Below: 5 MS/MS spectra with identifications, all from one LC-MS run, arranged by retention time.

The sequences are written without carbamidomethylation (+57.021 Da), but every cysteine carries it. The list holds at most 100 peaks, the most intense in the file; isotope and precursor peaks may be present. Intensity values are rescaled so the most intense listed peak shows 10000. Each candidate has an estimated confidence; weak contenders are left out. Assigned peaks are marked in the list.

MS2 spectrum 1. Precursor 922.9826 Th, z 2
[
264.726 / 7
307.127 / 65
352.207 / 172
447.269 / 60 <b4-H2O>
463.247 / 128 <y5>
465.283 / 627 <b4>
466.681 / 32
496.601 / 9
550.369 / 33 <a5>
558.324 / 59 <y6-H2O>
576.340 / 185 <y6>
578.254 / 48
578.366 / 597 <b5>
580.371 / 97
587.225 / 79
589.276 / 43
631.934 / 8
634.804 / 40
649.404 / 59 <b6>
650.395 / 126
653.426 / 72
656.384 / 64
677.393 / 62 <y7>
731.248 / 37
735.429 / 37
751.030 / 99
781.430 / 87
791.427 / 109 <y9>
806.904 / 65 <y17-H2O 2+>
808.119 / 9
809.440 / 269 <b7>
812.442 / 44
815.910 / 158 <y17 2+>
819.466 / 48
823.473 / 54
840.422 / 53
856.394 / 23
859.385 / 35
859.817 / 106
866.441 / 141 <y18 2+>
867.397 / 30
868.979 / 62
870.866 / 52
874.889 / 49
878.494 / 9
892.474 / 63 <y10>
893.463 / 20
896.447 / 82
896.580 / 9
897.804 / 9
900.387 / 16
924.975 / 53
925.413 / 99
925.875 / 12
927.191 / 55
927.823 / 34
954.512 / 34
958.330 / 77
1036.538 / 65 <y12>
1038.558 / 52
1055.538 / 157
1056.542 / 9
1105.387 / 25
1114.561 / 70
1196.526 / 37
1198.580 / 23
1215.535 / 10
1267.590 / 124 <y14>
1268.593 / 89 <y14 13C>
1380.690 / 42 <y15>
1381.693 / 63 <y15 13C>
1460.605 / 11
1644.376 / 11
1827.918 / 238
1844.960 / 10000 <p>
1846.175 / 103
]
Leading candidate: ITHLIACSGTGGTISGTAK [90%]

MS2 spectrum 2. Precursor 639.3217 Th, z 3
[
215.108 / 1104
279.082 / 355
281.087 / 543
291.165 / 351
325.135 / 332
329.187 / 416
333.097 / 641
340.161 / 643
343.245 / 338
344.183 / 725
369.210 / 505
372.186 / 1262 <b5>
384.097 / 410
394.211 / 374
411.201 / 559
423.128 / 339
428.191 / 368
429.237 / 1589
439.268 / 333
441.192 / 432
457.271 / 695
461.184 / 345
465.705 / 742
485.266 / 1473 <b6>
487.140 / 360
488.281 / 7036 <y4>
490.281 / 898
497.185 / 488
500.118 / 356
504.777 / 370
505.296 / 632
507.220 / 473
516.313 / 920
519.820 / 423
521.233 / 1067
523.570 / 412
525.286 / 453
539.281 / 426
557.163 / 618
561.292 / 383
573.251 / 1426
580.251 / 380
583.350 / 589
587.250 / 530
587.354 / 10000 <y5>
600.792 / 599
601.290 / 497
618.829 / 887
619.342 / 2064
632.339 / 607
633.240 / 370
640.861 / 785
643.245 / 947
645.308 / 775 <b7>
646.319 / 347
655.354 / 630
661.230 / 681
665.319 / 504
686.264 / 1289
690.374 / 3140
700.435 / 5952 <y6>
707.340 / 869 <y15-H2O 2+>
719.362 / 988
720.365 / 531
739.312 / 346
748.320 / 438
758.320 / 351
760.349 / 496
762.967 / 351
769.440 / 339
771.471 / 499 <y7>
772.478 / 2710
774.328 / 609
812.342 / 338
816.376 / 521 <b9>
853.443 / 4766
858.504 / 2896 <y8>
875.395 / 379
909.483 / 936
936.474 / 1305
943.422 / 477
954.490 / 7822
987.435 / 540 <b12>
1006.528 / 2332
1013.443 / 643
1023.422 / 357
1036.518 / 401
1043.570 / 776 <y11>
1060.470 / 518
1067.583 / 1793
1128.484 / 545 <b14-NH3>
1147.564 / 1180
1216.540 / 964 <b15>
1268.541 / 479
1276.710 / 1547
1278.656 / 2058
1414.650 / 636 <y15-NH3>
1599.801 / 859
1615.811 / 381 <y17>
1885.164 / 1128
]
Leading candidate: TGAAAICNGGGGASAIVIERA [90%]

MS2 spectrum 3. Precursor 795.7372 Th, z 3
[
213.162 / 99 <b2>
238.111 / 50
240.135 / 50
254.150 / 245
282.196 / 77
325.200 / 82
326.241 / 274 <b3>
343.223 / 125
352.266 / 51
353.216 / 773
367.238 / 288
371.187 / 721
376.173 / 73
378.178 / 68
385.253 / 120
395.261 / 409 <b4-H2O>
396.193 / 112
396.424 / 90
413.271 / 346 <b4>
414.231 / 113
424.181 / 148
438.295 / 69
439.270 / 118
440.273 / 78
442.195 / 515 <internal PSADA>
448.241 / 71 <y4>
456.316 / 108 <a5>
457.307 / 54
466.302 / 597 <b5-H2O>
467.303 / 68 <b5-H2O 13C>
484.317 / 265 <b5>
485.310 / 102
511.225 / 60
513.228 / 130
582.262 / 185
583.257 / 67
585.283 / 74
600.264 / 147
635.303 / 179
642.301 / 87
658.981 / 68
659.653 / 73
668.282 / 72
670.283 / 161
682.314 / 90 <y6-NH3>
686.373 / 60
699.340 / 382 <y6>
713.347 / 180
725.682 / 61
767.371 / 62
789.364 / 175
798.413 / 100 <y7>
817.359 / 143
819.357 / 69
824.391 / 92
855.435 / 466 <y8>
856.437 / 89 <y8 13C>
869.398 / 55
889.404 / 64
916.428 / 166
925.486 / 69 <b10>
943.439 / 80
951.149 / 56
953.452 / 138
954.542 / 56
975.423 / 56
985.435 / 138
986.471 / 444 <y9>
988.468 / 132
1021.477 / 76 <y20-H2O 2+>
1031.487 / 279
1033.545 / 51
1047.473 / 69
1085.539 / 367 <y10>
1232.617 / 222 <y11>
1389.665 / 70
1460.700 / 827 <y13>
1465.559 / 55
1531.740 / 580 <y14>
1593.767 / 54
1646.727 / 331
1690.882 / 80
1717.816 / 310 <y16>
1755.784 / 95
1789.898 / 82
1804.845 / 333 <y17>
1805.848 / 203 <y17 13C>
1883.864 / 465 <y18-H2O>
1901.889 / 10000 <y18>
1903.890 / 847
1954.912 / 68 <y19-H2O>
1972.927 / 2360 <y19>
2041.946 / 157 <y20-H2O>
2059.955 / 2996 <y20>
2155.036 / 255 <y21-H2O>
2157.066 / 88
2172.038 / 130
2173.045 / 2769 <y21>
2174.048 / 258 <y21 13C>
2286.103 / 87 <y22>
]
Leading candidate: VIISAPSADAPMFVMGVNHETAK [99%]

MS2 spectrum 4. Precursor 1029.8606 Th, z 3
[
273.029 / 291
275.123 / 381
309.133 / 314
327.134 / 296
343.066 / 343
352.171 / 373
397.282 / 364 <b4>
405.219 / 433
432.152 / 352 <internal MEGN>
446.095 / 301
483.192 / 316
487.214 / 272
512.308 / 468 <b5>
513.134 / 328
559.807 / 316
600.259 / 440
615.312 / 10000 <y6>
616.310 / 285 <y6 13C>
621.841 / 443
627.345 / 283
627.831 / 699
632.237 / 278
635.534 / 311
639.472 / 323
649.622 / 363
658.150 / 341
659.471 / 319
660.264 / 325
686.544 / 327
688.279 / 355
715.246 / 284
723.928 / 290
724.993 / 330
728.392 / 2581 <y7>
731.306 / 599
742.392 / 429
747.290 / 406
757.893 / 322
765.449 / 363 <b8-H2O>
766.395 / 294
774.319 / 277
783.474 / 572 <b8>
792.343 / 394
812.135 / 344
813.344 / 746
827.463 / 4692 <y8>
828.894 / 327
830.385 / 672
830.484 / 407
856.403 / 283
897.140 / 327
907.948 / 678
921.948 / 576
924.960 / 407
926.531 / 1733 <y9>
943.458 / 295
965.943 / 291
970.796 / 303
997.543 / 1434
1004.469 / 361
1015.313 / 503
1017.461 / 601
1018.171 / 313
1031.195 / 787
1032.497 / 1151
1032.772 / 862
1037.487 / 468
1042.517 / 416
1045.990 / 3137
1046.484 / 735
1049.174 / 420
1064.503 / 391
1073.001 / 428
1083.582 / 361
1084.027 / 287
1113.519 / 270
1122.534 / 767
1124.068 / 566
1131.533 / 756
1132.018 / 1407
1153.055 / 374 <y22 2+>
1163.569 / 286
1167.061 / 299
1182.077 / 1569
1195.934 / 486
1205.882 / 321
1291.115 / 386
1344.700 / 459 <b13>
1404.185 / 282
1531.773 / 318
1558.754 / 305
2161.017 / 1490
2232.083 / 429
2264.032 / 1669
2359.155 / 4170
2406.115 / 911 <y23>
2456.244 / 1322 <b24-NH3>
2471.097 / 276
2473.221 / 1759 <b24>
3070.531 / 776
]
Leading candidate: IIGIDLGTTNSCVSVMEGNEAVVIPNAEGK [90%]

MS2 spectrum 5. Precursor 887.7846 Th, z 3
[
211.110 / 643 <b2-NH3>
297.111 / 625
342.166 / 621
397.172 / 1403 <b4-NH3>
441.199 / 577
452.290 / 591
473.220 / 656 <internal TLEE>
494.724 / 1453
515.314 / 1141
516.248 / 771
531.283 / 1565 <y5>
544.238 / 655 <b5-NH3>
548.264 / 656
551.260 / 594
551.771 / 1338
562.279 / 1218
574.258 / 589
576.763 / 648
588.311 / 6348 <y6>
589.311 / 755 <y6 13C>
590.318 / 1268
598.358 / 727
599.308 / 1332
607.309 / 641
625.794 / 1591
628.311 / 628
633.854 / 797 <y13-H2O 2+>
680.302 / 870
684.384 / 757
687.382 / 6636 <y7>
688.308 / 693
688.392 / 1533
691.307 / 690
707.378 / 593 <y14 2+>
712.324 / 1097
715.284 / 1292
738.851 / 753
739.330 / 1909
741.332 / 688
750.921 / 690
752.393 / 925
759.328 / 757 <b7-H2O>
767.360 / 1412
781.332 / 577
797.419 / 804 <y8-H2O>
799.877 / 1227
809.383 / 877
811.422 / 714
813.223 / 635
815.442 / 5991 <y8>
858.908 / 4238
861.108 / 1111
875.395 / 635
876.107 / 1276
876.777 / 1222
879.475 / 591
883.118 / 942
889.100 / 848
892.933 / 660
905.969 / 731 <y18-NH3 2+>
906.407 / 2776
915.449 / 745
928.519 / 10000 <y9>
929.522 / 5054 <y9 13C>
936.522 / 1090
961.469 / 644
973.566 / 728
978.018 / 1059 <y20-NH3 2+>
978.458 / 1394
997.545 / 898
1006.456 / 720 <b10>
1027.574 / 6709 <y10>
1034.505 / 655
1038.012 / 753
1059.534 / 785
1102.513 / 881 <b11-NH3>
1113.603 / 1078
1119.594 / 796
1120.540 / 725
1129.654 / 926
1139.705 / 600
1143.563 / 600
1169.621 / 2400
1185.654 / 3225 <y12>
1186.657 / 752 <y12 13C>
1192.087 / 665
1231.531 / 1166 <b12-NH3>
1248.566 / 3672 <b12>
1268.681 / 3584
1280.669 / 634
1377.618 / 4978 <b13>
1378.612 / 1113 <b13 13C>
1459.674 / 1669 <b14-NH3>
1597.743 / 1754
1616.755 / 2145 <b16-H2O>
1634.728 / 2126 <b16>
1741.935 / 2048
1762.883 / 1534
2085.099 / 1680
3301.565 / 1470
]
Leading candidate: QVEGFESGATLEEVGTVLQVGDGIAR [90%]

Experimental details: Derived from Flavobacterium johnsoniae. Peptides were produced with trypsin as the protease. The mass spectrometer was timsTOF Pro.